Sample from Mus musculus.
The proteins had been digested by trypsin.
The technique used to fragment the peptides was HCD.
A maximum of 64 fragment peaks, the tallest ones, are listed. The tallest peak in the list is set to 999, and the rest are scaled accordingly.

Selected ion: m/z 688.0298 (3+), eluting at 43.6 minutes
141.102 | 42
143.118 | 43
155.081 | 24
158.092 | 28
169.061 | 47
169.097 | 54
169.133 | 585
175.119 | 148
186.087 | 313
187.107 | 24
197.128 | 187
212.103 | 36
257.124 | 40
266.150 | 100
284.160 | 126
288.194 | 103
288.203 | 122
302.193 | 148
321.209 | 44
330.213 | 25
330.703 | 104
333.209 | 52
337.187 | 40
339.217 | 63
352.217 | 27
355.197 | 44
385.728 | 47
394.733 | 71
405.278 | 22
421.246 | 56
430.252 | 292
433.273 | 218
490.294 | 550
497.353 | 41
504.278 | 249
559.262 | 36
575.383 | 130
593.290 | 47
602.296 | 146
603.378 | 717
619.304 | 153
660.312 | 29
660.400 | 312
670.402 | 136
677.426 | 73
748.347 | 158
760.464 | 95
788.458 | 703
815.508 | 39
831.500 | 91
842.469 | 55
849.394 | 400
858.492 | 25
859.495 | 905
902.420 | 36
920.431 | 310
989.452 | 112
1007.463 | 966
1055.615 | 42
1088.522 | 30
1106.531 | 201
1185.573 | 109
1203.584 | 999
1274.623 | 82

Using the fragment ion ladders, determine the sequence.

Neutral mass 2061.068 Da (precursor m/z 688.0298, 3+).

The y series goes from the C-terminus, and its starting value is water plus a proton (19.018):
y1 175.119: +156.101 = R
y2 288.203: +113.084 = L/I
y4 504.278: +216.075 = a gap, perhaps D + T, or E + S
y5 619.304: +115.026 = D
y6 748.347: +129.043 = E
y7 849.394: +101.047 = T
y8 920.431: +71.037 = A
y9 1007.463: +87.032 = S
y10 1106.531: +99.068 = V
y11 1203.584: +97.053 = P
y12 1274.623: +71.039 = A
Remaining mass between the last y ion and MH+: 787.45 = an unresolved gap

From the N-terminus, the b series, with one proton (1.007) as its origin:
b1 433.273: +432.266 = Q with the terminal +304.21
b2 490.294: +57.021 = G
b3 603.378: +113.084 = L/I
b4 660.400: +57.022 = G
b5 788.458: +128.058 = Q
b6 859.495: +71.037 = A
b8 1055.615: +196.120 = a gap, perhaps P + V

These steps get as far as [+304.2071]-QGLGQAPVSATED{216.075}LR, leaving the gaps open. L stands for leucine or isoleucine, which have the same mass.

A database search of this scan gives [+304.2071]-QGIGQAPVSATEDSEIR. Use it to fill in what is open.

216.075 = SE (calculated 216.075)
Total: 2061.066 Da calculated, 2061.068 Da from the precursor.

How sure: 0.99
Ion assignments: 1203.584: y11, 1007.463: y9, 859.495: b6, 603.378: b3, 788.458: b5, 169.133: internal PV-CO, 490.294: b2, 849.394: y7, 186.087: internal GQ, 660.400: b4, 920.431: y8, 504.278: y4, 433.273: b1, 1106.531: y10, 197.128: internal PV, 748.347: y6, 619.304: y5, 175.119: y1, 602.296: y11²⁺, 575.383: a3, 284.160: internal PVS, 288.203: y2, 989.452: y9-H2O, 1185.573: y11-H2O, 266.150: internal PVS-H2O, 760.464: a5, 831.500: a6, 1274.623: y12, 842.469: b6-NH3, 169.097: internal AP, 593.290: y11-H2O²⁺, 355.197: internal APVS, 141.102: internal AP-CO, 1055.615: b8, 257.124: internal GQA, 902.420: y8-H2O, 1088.522: y10-H2O, 158.092: y1-NH3, 187.107: internal VS, 405.278: a1